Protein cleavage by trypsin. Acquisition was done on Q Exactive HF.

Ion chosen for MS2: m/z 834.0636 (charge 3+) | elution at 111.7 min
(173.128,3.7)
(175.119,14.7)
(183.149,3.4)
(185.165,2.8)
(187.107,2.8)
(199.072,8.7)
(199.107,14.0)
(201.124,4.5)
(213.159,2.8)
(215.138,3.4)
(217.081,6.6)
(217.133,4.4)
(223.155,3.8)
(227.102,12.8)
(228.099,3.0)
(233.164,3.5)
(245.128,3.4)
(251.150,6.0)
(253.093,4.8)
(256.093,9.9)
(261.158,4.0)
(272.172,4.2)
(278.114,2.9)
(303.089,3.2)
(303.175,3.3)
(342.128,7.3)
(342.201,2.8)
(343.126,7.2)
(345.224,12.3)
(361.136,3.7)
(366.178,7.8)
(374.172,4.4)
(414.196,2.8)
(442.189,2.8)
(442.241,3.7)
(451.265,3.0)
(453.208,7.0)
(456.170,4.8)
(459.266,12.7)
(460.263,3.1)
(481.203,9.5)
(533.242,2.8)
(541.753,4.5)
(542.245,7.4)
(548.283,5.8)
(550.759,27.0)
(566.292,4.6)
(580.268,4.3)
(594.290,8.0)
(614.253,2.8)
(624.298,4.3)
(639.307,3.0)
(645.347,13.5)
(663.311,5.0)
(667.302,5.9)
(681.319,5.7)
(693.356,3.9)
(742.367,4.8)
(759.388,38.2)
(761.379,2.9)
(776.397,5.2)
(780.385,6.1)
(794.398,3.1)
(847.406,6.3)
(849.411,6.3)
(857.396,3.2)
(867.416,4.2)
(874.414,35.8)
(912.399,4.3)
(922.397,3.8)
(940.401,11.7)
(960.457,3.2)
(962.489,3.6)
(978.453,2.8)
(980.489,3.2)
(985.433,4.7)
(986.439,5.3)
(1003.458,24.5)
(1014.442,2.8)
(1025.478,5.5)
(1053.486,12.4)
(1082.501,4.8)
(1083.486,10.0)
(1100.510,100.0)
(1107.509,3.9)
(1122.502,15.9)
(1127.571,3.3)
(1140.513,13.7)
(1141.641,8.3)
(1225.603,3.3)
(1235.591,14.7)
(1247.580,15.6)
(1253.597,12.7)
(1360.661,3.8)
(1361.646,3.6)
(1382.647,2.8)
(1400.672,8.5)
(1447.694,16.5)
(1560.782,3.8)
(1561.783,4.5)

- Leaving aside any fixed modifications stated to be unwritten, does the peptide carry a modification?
  Modifications to report: none.

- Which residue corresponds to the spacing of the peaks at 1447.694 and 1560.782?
  That is a gap of 113.088, so it matches leucine or isoleucine (L/I) (residue mass 113.084).

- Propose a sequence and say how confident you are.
  GSESVDLDHISLFPEDNWNGLR
Confidence: 0.99
Runners-up: nothing close

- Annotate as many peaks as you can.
  173.128	internal IS-CO
175.119	y1
187.107	internal SV
199.072	internal SE-H2O
199.107	internal PE-CO
201.124	internal IS
217.081	internal SE
217.133	internal FP-CO
223.155	internal HI-CO
227.102	internal PE
233.164	internal LF-CO
245.128	internal FP
251.150	internal HI
253.093	internal DH
256.093	b3-H2O
261.158	internal LF
342.128	internal PED
343.126	b4-H2O
345.224	y3
361.136	b4
366.178	internal LDH
374.172	internal FPE
442.189	b5-H2O
442.241	y4-NH3
451.265	internal HISL
453.208	internal DHIS
456.170	internal PEDN
459.266	y4
481.203	internal DLDH
541.753	y9-H2O(2+)
542.245	y9-NH3(2+)
550.759	y9(2+)
624.298	y10(2+)
645.347	y5
742.367	y6-NH3
759.388	y6
857.396	y7-NH3
874.414	y7
912.399	a9
922.397	b9-H2O
940.401	b9
986.439	y8-NH3
1003.458	y8
1053.486	b10
1082.501	y9-H2O
1083.486	y9-NH3
1100.510	y9
1122.502	b11-H2O
1140.513	b11
1225.603	a12
1235.591	b12-H2O
1247.580	y10
1253.597	b12
1360.661	y11
1382.647	b13-H2O
1400.672	b13
1447.694	y12
1560.782	y13
1561.783	y13 13C

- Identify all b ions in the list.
  b4, b9, b10, b11, b12 and b13.

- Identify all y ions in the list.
  y1, y3, y4, y5, y6, y7, y8, y9, y10, y11, y12 and y13.